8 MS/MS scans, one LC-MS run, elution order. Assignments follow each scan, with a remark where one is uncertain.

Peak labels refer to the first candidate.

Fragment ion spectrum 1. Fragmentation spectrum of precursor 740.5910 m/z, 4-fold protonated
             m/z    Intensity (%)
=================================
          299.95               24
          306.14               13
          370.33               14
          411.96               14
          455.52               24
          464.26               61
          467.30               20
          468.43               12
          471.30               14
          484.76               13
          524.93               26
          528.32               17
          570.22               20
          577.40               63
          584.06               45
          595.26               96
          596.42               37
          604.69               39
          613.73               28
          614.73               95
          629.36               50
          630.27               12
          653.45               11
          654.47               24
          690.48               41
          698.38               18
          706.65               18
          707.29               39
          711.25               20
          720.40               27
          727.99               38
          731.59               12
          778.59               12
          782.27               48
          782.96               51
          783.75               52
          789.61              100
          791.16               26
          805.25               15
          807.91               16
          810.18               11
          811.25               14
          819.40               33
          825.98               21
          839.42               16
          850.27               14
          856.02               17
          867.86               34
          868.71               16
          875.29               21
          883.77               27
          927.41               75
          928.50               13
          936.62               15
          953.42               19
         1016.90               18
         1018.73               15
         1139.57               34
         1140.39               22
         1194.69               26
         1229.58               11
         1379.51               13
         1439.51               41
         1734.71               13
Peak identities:
ion	m/z
y5	471.30
y6 +G	528.32
y7 +T	629.36
y10 +P(+15.99)GQ	927.41
y10^2	464.26
y13^2 +P(+15.99)GE	613.73
y17^2	791.16
y18^2 +G	819.40
y19^2 +Q	883.77
b6	467.30
b8 +GA	595.26
b14	1194.69
b16 +QG	1379.51
b16^2	690.48
b20^2	867.86
b23^2 +P(+15.99)GE	1016.90
b8 iso1	596.42
y7 iso1	630.27
y10 iso1	928.50
First choice: GPP(+15.99)GAAGAP(+15.99)GPQGFQGPAGEP(+15.99)GEP(+15.99)GQTGPAGAR
Confidence in the match: 30%
Could also be: none in contention

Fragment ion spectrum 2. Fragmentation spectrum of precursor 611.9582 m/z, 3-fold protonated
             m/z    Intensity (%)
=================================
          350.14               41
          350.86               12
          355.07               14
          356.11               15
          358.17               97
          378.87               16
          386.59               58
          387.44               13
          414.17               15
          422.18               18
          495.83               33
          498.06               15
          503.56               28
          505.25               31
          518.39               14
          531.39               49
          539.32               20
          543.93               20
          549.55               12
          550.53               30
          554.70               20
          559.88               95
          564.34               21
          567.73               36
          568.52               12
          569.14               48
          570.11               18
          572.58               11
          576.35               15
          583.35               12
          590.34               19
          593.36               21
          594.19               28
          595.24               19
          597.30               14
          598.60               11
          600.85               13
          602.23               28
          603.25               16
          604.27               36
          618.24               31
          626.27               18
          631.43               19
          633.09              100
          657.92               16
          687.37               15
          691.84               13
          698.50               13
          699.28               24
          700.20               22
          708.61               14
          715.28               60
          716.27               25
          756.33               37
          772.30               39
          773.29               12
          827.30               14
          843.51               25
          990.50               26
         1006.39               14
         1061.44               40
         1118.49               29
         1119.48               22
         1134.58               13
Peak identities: nothing assigned
First choice: unidentified

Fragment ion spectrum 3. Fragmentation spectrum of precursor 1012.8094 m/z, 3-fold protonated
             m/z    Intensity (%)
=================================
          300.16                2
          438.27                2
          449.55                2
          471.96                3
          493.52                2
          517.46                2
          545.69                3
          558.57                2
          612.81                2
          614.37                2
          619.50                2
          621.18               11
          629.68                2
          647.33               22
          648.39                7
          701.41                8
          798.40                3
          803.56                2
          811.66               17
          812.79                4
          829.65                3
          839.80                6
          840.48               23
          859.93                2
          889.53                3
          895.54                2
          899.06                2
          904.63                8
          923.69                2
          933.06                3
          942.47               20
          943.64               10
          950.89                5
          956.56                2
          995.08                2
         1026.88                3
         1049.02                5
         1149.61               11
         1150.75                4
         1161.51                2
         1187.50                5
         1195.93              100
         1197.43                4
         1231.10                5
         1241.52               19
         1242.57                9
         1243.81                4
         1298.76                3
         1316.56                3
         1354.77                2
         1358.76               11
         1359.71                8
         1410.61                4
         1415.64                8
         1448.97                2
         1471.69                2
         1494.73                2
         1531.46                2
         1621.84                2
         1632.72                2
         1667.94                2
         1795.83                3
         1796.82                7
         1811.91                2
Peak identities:
ion	m/z
y6	614.37
y7 +S	701.41
y9 +GA	829.65
y10 +P(+15.99)	942.47
y10^2	471.96
y13 +P(+15.99)GE	1241.52
y13^2	621.18
y17	1621.84
y17^2	811.66
y18^2 +G	839.80
y25^2	1195.93
y26^2 +A	1231.10
b8	647.33
b15	1358.76
b16 +G	1415.64
b20	1795.83
y15-NH3	1410.61
b20-H2O^2	889.53
b8 iso1	648.39
y10 iso1	943.64
y13 iso1	1242.57
b15 iso1	1359.71
First choice: GLPGPPGAPGPQGFQGPPGEP(+15.99)GEP(+15.99)GASGPMGPR
Confidence in the match: 40%
Could also be: none in contention

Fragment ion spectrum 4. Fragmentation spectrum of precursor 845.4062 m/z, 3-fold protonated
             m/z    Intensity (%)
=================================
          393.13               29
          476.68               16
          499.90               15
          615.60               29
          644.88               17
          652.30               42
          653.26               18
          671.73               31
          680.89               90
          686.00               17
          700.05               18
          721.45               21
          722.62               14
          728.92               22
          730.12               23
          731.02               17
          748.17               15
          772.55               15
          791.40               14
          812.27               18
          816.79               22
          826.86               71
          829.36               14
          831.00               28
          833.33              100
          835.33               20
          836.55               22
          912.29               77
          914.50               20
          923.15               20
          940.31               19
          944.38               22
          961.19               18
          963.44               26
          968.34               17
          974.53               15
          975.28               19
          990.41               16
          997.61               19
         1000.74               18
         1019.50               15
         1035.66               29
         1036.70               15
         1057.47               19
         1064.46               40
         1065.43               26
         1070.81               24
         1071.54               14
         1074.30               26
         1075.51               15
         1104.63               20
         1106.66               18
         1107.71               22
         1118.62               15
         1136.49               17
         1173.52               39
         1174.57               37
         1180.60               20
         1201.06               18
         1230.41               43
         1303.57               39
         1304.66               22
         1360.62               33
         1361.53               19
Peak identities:
ion	m/z
y3 +AFR	393.13
y7	835.33
y8 +Q	963.44
y9 +T	1064.46
y12 +PAA	1303.57
y12^2	652.30
y13 +G	1360.62
y13^2	680.89
y20^2	1019.50
b11	1074.30
b12 +V	1173.52
b13 +G	1230.41
b15^2 +PA	700.05
b19^2	914.50
b21^2 +EI	1035.66
b23^2 +AA	1106.66
y13-H2O^2	671.73
b9-H2O	812.27
y9 iso1	1065.43
y12 iso1	1304.66
y13 iso1	1361.53
First choice: ETHGAGGYGMLVGPAATQEEIAAFR with an M+1 precursor
Confidence in the match: 99%
Could also be: none in contention
Calculated mass: 2532.2067 Da

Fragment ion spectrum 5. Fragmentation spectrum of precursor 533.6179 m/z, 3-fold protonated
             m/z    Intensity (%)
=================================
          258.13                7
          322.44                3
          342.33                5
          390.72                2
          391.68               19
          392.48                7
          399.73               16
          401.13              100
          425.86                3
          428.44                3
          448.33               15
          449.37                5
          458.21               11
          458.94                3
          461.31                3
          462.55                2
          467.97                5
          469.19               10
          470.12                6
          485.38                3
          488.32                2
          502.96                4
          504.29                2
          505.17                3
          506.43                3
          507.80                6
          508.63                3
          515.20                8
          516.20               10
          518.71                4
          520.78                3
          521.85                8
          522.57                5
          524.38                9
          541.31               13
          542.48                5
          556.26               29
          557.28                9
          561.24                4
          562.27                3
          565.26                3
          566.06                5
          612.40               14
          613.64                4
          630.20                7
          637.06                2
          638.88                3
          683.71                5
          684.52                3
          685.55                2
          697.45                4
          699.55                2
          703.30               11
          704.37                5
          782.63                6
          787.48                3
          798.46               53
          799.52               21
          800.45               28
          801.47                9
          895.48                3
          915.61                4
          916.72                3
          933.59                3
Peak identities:
ion	m/z
y3 +FFR	469.19
y4 +S	556.26
y5 +F	703.30
y6 +P	800.45
y6^2	401.13
y7^2 +D	458.21
b5	541.31
b7^2 +AA	342.33
b8 +D	798.46
b8^2	399.73
b9 +P	895.48
b9^2	448.33
b10^2 +F	521.85
b11^2 +S	565.26
b12^2 +F	638.88
b5-NH3	524.38
b6 or y11-H2O^2	612.40
b5 iso1	542.48
y4 iso1	557.28
y5 iso1	704.37
b8 iso1	799.52
y6 iso1	801.47
First choice: KLDAIAADPFSFFR with an M+1 precursor
Confidence in the match: 99%
Could also be: none in contention
Calculated mass: 1596.8300 Da

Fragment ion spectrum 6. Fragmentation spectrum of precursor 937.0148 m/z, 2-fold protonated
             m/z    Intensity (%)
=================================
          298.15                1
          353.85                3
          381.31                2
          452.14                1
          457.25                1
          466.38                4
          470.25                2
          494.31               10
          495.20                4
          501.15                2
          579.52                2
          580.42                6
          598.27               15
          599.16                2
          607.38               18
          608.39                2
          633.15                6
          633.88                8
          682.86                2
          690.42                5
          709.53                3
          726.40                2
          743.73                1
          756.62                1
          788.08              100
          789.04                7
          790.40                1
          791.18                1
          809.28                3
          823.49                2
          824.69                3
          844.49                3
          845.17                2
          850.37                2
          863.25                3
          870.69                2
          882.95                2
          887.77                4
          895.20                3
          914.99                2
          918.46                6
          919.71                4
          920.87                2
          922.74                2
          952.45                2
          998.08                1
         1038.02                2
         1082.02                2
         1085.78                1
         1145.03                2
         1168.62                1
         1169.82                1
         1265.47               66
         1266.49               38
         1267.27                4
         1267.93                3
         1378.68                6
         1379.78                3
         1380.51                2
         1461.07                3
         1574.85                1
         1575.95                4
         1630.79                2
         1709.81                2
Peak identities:
ion	m/z
y11	1265.47
y12 +L	1378.68
y14^2 +PV	788.08
b5	494.31
b6 +L	607.38
a5	466.38
b5 iso1	495.20
b6 iso1	608.39
y11 iso1	1266.49
y12 iso1	1379.78
First choice: ALIPVLPPADEFGYTIR with an M+1 precursor
Confidence in the match: 90%
Could also be: none in contention
Calculated mass: 1871.0193 Da

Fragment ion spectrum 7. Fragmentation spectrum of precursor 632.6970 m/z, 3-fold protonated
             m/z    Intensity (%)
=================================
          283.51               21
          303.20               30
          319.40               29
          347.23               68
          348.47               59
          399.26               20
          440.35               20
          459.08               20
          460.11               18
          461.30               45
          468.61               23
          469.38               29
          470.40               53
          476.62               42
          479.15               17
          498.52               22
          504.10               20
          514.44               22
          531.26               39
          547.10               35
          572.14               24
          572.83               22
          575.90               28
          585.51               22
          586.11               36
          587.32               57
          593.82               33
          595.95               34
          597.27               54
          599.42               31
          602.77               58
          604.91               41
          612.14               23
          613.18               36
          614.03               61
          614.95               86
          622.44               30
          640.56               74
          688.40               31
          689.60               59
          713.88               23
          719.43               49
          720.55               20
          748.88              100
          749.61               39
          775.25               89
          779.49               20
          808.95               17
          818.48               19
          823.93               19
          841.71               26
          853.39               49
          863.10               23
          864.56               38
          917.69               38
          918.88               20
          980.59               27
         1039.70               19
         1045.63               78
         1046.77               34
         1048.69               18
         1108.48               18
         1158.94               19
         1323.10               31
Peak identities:
ion	m/z
y3 +SLK	347.23
y6 +DLL	688.40
y8^2 +EV	459.08
y9 +E	1045.63
y10 +I	1158.94
y13^2 +GLP	713.88
y14^2 +A	748.88
y16^2 +DL	863.10
b4	399.26
b5 +A	470.40
b7 +GL	640.56
b11	1108.48
b15^2	775.25
b16^2 +S	818.48
y9-H2O^2	514.44
b7-H2O	622.44
y9 iso1	1046.77
First choice: LGDLAGLPIEEVDLLSLK with an M+1 precursor
Confidence in the match: 99%
Could also be: none in contention
Calculated mass: 1894.0663 Da

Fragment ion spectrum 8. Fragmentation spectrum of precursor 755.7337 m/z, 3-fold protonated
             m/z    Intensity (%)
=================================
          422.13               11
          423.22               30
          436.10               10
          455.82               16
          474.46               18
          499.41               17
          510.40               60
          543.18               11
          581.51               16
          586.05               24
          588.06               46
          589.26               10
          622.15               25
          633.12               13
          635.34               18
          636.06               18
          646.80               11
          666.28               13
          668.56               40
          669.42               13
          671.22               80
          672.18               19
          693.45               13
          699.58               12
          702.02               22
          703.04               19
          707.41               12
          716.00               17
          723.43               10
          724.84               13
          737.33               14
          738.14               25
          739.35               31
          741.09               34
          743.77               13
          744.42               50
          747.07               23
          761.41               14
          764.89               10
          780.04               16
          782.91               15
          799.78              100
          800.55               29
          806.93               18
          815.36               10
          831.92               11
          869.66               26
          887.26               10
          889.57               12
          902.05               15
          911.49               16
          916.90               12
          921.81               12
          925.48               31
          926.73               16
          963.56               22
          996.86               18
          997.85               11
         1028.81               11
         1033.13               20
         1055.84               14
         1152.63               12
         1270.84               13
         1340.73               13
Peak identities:
ion	m/z
y3 +TFR	423.22
y4 +S	510.40
y5 +A	581.51
y6 +S	668.56
y7 +A	739.35
y8 +W	925.48
b13^2	586.05
b14^2 +V	635.34
b15 +A	1340.73
b17^2 +WA	799.78
b15^2 or b8	671.22
y6 iso1	669.42
First choice: IAASGLSASELVAVAWASASTFR
Confidence in the match: 90%
Could also be: none in contention
Calculated mass: 2264.1801 Da; Precursor mass error: -0.4 ppm

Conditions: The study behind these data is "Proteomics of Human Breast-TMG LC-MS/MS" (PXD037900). Triton X-100 decellularization, freeze-drying; urea/ProteaseMAX solubilization, DTT/chloroacetamide, trypsin/LysC digestion, C18 SPE cleanup; nanoLC (PepMap C18) on LTQ-Orbitrap Elite, data-dependent MS/MS. The sample: organism: Homo sapiens; material: decellularized breast tissue extracellular matrix; method: nanoLC-MS/MS, LTQ-Orbitrap Elite. Protease: trypsin. Fragmentation: CID. Expect fragment mass errors of up to 0.5 m/z.